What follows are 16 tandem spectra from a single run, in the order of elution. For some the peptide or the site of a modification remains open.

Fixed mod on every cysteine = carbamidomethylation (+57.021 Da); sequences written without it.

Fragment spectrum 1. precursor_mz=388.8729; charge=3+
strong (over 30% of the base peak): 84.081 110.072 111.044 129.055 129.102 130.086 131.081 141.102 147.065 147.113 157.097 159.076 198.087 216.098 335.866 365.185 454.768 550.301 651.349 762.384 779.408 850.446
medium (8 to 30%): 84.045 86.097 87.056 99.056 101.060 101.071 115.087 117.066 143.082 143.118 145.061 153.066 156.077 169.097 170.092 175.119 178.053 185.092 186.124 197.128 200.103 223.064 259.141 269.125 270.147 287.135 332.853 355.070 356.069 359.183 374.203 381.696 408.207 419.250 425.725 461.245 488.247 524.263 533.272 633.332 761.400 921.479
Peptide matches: unidentified
Precursor neutral mass: 1163.597 Da

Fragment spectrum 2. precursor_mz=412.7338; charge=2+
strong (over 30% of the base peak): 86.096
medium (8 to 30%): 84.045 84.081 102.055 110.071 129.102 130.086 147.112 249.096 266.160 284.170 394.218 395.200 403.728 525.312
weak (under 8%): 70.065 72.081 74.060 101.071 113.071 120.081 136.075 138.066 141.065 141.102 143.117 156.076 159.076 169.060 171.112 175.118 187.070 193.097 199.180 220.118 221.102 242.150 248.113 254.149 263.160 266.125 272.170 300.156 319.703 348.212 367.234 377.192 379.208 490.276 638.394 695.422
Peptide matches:
1. EGLLQHK (0.80)
2. other (0.20)
Precursor neutral mass: 823.453 Da
Marked peaks:
84.045 → imm E-H2O
84.081 → imm K-NH3
86.096 → imm L/I
101.071 → imm Q
102.055 → a1
110.071 → imm H
129.102 → y1-H2O
130.086 → y1-NH3
143.117 → int GL-CO
147.112 → y1
159.076 → a2
169.060 → b2-H2O
171.112 → int GL
187.070 → b2
242.150 → int LQ
263.160 → y4^2+
266.125 → int QH
266.160 → y2-H2O
284.170 → y2
300.156 → b3
319.703 → y5^2+
348.212 → y6^2+
379.208 → int LQH
394.218 → y3-H2O
395.200 → y3-NH3
403.728 → p-H2O^2+
525.312 → y4
638.394 → y5
695.422 → y6

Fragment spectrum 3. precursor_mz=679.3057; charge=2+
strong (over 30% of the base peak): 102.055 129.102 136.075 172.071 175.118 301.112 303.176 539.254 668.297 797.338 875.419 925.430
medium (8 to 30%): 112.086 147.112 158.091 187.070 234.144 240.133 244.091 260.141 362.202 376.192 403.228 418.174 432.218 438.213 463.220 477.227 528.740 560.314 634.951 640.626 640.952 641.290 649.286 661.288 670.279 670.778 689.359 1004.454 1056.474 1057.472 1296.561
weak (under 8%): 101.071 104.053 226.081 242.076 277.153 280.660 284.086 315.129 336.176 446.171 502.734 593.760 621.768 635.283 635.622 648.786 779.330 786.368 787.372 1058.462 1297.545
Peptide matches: unidentified
Precursor neutral mass: 1356.597 Da

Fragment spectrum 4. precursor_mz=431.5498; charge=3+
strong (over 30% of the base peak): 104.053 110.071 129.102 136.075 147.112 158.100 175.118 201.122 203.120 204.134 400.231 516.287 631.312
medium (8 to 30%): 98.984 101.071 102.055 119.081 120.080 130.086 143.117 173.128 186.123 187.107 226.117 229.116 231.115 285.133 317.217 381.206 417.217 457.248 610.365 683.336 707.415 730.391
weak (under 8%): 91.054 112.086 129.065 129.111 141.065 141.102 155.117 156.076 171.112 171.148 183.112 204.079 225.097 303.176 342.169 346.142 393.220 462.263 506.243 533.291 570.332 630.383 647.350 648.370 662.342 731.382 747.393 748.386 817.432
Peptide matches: no reliable match
Precursor neutral mass: 1291.628 Da

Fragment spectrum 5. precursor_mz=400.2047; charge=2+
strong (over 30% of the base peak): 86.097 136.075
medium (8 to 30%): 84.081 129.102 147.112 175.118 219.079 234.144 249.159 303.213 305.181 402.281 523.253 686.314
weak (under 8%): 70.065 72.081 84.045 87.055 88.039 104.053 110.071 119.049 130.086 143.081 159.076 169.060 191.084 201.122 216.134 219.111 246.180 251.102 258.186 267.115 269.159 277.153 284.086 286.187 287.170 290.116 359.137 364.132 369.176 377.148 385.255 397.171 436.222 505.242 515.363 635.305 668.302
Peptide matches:
1. LYSMASK (0.98)
Bonds covered: 6 of 6; Precursor neutral mass: 798.395 Da
Marked peaks:
84.081 → imm K-NH3
86.097 → imm L/I
104.053 → imm M
129.102 → y1-H2O
130.086 → y1-NH3
136.075 → imm Y
147.112 → y1
159.076 → int AS
191.084 → int SM-CO
216.134 → y2-H2O
219.079 → int SM
234.144 → y2
249.159 → a2
251.102 → int YS
277.153 → b2
287.170 → y3-H2O
290.116 → int SMA
305.181 → y3
377.148 → int SMAS
436.222 → y4
505.242 → y5-H2O
523.253 → y5
668.302 → y6-H2O
686.314 → y6

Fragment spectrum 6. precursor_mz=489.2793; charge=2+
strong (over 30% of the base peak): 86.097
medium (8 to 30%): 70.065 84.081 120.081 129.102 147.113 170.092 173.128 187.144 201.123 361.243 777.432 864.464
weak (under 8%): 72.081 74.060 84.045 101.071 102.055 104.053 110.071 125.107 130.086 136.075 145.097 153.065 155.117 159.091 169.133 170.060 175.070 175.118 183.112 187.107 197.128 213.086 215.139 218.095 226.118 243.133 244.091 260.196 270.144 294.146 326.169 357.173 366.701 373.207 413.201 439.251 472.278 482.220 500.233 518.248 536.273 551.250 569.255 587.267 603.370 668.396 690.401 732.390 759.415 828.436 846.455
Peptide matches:
1. LSSSIETLK (0.98)
Bonds covered: 7 of 8; Precursor neutral mass: 976.544 Da
Marked peaks:
74.060 → imm T
84.045 → imm E-H2O
84.081 → imm K-NH3
86.097 → imm L/I
102.055 → imm E
129.102 → y1-H2O
130.086 → y1-NH3
147.113 → y1
173.128 → a2
175.070 → int SS
183.112 → b2-H2O
187.144 → int TL-CO
197.128 → int TL-H2O
201.123 → b2
215.139 → int TL
243.133 → int IE
260.196 → y2
270.144 → b3-H2O
357.173 → b4-H2O
361.243 → y3
472.278 → y4-H2O
603.370 → y5
690.401 → y6
759.415 → y7-H2O
777.432 → y7
846.455 → y8-H2O
864.464 → y8

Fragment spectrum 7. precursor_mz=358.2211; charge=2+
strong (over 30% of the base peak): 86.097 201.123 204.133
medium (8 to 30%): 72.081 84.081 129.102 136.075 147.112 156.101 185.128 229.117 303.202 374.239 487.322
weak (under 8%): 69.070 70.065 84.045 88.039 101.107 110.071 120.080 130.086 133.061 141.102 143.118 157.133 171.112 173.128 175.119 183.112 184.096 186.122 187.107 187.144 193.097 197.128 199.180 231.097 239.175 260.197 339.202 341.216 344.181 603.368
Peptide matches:
1. DIIAVGK (0.85)
2. other (0.15)
Bonds covered: 5 of 6; Precursor neutral mass: 714.428 Da
Marked peaks:
72.081 → imm V
84.081 → imm K-NH3
86.097 → imm L/I
88.039 → a1
101.107 → imm K
129.102 → y1-H2O
130.086 → y1-NH3
143.118 → int AV-CO
147.112 → y1
157.133 → int IA-CO
171.112 → int AV
185.128 → int IA
186.122 → y2-H2O
187.107 → y2-NH3
201.123 → a2
204.133 → y2
229.117 → b2
303.202 → y3
341.216 → int IAVG
374.239 → y4
487.322 → y5

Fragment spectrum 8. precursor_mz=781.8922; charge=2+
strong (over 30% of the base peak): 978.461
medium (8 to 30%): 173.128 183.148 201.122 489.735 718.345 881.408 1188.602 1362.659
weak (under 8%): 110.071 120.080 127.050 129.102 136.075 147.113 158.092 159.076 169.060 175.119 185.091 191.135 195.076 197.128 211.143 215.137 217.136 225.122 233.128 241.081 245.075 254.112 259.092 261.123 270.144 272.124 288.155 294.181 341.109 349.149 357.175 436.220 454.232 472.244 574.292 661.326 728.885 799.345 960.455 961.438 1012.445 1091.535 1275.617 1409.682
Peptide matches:
1. TVSSPIPYGSPNTSR (0.90)
Bonds covered: 10 of 14; Precursor neutral mass: 1561.770 Da
Marked peaks:
136.075 → imm Y
158.092 → y1-NH3
173.128 → a2
175.119 → y1
183.148 → int PI-CO
185.091 → int SP
201.122 → b2
211.143 → int PI
233.128 → int PY-CO
254.112 → int SSP-H2O
261.123 → int PY
270.144 → b3-H2O
272.124 → int SSP
288.155 → b3
357.175 → b4-H2O
454.232 → b5-H2O
472.244 → b5
489.735 → y9^2+
574.292 → y5
661.326 → y6
718.345 → y7
881.408 → y8
960.455 → y9-H2O
961.438 → y9-NH3
978.461 → y9
1091.535 → y10
1188.602 → y11
1362.659 → y13

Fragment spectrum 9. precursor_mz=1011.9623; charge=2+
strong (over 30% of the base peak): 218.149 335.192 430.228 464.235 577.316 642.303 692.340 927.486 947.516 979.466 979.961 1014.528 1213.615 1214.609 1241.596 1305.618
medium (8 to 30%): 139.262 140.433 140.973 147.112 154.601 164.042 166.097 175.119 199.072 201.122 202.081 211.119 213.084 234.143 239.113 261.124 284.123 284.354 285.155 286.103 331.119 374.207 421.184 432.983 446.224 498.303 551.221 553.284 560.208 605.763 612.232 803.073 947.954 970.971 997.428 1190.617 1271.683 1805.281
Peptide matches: no reliable match
Precursor neutral mass: 2021.910 Da

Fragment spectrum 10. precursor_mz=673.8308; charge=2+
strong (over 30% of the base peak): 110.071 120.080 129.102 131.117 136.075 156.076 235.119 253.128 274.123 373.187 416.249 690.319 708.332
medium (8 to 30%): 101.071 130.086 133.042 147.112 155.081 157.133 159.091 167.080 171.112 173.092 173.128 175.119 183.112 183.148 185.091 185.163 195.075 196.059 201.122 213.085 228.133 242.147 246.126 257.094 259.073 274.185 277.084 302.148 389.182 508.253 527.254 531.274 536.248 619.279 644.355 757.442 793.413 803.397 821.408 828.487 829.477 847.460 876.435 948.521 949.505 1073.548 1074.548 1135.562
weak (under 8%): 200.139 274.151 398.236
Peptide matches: no confident match
Precursor neutral mass: 1345.647 Da

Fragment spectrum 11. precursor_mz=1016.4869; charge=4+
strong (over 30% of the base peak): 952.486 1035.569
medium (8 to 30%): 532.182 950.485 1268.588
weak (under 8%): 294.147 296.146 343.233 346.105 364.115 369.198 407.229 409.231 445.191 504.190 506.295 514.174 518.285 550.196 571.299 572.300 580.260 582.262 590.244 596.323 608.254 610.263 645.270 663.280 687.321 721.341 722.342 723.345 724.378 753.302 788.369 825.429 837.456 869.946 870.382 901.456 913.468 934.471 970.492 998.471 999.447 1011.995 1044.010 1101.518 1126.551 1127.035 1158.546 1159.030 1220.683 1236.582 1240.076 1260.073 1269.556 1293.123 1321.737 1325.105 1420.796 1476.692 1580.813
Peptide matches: unknown
Precursor neutral mass: 4061.918 Da

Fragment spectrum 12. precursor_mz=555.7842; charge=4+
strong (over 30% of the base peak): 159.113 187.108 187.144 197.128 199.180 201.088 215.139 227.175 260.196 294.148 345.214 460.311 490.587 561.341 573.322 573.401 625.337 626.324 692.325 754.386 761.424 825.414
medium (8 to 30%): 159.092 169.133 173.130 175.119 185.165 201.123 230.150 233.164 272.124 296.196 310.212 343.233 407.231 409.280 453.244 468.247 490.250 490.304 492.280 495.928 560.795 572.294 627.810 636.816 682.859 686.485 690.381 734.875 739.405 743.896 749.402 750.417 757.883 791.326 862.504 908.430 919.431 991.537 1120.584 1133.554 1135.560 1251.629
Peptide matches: no peptide assigned
Precursor neutral mass: 2219.108 Da

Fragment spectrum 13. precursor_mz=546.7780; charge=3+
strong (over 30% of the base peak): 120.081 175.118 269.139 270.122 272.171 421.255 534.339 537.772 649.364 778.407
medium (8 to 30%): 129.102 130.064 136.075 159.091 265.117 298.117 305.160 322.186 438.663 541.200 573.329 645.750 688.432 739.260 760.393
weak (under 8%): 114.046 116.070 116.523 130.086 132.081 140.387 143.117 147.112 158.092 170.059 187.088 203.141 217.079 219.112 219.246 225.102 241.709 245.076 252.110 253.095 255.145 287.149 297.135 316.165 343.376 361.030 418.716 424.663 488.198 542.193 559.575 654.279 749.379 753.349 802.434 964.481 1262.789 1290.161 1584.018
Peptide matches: no confident match
Precursor neutral mass: 1637.312 Da

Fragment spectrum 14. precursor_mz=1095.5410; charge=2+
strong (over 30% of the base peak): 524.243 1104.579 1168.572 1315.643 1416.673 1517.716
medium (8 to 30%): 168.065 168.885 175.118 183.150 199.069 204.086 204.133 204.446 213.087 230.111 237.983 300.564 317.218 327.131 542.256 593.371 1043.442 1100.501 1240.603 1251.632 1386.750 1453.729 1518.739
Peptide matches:
1. GGSTSGLLTTYGQDQMYLLGK (0.90)
Bonds covered: 6 of 20; Precursor neutral mass: 2189.067 Da
Marked peaks:
204.133 → y2
317.218 → y3
542.256 → b7-H2O
593.371 → y5
1315.643 → y11
1416.673 → y12
1517.716 → y13

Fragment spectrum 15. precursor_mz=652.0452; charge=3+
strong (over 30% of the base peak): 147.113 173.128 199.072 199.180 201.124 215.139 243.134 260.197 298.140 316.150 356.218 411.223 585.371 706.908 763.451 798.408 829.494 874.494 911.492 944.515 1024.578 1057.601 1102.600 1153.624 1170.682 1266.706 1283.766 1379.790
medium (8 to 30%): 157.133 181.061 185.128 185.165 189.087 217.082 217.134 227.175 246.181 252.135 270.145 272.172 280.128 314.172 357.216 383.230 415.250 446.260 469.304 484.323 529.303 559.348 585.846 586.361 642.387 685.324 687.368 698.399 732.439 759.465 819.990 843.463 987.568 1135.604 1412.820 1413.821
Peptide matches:
1. ALELEATSPIVPFTVIPR isolated at M+1 (0.90)
Bonds covered: 7 of 17; Precursor neutral mass: 1953.114 Da (M+1 peak)
Marked peaks:
157.133 → a2
185.128 → b2
272.172 → y2
314.172 → b3
415.250 → y7^2+
484.323 → y4
585.371 → y5
732.439 → y6
829.494 → y7

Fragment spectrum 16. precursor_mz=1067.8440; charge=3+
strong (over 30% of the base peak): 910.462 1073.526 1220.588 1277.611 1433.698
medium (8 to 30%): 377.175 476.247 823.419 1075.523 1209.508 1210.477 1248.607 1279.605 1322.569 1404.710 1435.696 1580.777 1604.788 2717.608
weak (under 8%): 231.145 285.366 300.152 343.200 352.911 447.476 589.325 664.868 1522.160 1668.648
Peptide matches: not identified
Precursor neutral mass: 3200.510 Da
A peptide near this m/z would explain some peaks: LGEASSATEM[+15.9949]TDLIGQFGVGFYSSFLVSDR/3 at m/z 1067.51, with y3 377.175, y4 476.247, y8 910.462, y9 1073.526, y10 1220.588, y11 1277.611, b13 1322.569, y13 1433.698, y14 1580.777

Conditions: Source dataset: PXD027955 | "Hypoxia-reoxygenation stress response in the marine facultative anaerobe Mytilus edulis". The sample was obtained from Mytilus edulis. Conditions of this sample: material: digestive gland mitochondria; extract: phosphoprotein enrichment; treatment: hypoxia-reoxygenation (10 min anoxia, 15 min reoxygenation). Proteolysis was carried out with trypsin. Run on Q Exactive.